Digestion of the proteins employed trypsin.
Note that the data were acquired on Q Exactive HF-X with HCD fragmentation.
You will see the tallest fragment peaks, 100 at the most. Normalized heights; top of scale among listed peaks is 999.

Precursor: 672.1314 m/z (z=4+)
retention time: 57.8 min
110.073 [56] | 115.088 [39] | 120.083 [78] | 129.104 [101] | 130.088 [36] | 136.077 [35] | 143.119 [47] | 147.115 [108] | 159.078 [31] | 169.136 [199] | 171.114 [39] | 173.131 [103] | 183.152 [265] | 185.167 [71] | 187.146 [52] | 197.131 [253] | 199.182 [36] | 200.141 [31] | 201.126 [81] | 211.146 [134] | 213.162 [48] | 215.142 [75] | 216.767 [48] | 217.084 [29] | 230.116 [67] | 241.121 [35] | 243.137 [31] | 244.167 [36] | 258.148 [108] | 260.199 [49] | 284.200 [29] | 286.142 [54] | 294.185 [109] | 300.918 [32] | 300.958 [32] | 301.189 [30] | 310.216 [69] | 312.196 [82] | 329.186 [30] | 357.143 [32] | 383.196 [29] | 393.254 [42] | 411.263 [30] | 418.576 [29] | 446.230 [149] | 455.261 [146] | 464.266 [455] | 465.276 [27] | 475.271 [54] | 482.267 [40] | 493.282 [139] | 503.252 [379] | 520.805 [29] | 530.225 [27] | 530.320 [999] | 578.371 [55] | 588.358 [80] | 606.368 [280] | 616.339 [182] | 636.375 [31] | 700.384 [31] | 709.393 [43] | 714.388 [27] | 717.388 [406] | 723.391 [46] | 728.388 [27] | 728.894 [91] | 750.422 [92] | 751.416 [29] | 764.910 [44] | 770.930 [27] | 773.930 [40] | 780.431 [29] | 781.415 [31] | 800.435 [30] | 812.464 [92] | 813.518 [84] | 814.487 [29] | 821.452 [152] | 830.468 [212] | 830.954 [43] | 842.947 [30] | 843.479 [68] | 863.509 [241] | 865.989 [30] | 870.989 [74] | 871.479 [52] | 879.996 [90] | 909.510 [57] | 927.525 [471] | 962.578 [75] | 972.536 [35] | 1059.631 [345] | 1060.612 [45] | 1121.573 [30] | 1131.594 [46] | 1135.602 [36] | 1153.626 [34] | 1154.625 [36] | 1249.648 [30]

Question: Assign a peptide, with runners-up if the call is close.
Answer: ELLHLPSTN[Deamidated]DKPVITVPLTLGPSDK (confidence 0.90)

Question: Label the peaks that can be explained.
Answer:
110.073 → H immonium
129.104 → y_1-H2O
130.088 → y_1-NH3
143.119 → int. LG-CO
147.115 → y_1
169.136 → int. PV-CO
171.114 → int. LG
173.131 → int. TV-CO
183.152 → int. LP-CO
185.167 → int. VI-CO
197.131 → int. PV
201.126 → int. TV
211.146 → int. LP
213.162 → int. VI
215.142 → a_2
217.084 → int. TN[Deamidated]
243.137 → b_2
286.142 → int. PST
294.185 → int. PLT-H2O
310.216 → int. PVI
312.196 → int. PLT
357.143 → int. GPSD
411.263 → int. PVIT
446.230 → y_4
455.261 → y_9-H2O++
464.266 → y_9++
475.271 → b_4-H2O
493.282 → b_4
503.252 → y_5
578.371 → a_5
588.358 → b_5-H2O
606.368 → b_5
616.339 → y_6
714.388 → b_13-H2O++
717.388 → y_7
723.391 → b_13++
770.930 → b_14-H2O++
812.464 → y_8-H2O
821.452 → b_15-H2O++
830.468 → y_8
870.989 → b_16-H2O++
871.479 → b_16-NH3++
879.996 → b_16++
909.510 → y_9-H2O
927.525 → y_9
1121.573 → b_10
1249.648 → b_11

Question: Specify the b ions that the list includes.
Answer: b2, b4, b5, b10, b11, b13 and b16.

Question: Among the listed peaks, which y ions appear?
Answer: y1, y4, y5, y6, y7, y8 and y9.

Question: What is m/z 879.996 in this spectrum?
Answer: m/z 879.996 represents b_16++, namely the first 16 residues (ELLHLPSTNDKPVITV), charge 2+.